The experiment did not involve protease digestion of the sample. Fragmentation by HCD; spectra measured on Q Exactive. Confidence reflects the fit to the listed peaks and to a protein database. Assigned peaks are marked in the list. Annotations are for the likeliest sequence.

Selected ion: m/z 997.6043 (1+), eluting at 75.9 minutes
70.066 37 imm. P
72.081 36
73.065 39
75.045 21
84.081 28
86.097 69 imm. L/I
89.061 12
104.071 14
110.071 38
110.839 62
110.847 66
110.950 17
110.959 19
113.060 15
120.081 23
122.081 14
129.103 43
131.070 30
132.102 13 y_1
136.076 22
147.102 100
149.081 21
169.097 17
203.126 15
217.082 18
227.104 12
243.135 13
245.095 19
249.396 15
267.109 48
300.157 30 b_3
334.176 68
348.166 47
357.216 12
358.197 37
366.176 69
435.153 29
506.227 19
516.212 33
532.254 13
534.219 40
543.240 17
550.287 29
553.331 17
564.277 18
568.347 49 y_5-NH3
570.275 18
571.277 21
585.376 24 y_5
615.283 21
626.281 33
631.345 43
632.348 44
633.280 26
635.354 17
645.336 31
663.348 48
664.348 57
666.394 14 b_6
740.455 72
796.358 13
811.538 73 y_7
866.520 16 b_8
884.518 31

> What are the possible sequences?
GEIIPRSIL - fairly confident, 95%

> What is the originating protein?
DNA damage-binding protein 1 (DDB1, Q16531), residues 584 to 592.

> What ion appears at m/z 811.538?
The peak at m/z 811.538 is the ion y_7, which here means the last 7 residues (IIPRSIL), charge 1+.